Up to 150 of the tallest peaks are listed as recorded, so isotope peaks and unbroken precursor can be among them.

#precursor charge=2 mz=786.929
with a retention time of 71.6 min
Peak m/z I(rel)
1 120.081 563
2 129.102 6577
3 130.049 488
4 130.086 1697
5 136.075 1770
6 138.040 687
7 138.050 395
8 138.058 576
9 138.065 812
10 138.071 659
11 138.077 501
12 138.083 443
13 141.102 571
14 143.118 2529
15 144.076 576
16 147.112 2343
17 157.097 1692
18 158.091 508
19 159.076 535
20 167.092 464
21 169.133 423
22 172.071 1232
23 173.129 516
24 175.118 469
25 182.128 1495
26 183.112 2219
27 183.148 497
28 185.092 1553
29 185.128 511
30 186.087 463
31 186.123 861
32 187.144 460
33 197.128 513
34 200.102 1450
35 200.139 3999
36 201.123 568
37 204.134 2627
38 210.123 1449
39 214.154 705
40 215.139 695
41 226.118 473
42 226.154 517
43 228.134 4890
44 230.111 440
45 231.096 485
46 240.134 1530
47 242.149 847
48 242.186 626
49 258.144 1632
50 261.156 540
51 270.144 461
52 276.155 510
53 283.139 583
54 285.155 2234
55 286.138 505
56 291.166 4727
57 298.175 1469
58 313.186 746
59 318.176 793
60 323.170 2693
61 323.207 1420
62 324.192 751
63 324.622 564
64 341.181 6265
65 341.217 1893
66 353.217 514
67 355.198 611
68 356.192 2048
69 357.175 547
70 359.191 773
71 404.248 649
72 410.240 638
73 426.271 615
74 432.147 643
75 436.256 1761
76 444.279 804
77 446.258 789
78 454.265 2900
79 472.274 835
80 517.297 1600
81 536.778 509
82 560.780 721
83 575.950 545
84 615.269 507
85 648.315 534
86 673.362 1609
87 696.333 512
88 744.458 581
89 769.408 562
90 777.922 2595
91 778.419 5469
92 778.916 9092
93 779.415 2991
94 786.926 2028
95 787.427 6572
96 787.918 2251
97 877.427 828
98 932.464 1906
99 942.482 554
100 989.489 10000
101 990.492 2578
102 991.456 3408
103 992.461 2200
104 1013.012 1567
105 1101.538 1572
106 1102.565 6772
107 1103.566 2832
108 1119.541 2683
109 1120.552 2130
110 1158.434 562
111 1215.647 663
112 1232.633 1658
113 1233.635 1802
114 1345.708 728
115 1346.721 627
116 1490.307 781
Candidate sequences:
1. QVILKDDIDEISGK, probability 99%
PTMs: none
Intensity explained: 42%
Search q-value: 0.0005
Residues whose order the peaks leave open: Q1-V2, D6-I8, D9-E10
Explained peaks: y1-H2O 129.10, y1-NH3 130.09, y1 147.11, y2-H2O 186.12, a2 200.14, y2 204.13, b2-H2O 210.12, b2 228.13, y3 291.17, b3-H2O 323.21, b3-NH3 324.19, b3 341.22, y4 404.25, b8-H2O 2+ 454.27, y6 648.32, y12 2+ 673.36, parent-H2O 2+ 777.92, parent-NH3 2+ 778.42, parent-NH3 2+ 13C 778.92, parent-NH3 2+ 13C2 779.42, parent 2+ 786.93, y9 991.46, y9 13C 992.46, y10-H2O 1101.54, y10 1119.54, y10 13C 1120.55, y11 1232.63, y11 13C 1233.64, y12 1345.71, y12 13C 1346.72
Likely interfering peptide: GVTTIIGGGDSVAAVEK [z=2] - b2 157.10, b3 258.14, y2 276.16, b4 359.19, y4 446.26, b5 472.27, y5 517.30, y10 932.46, y11 989.49, y12 1102.57, y13 1215.65

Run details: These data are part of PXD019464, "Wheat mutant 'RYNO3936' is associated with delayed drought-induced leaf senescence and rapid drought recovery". The sample originates from Triticum aestivum. Experimental condition: material: leaf. Protease for the digest: trypsin. These spectra were measured on Orbitrap Fusion.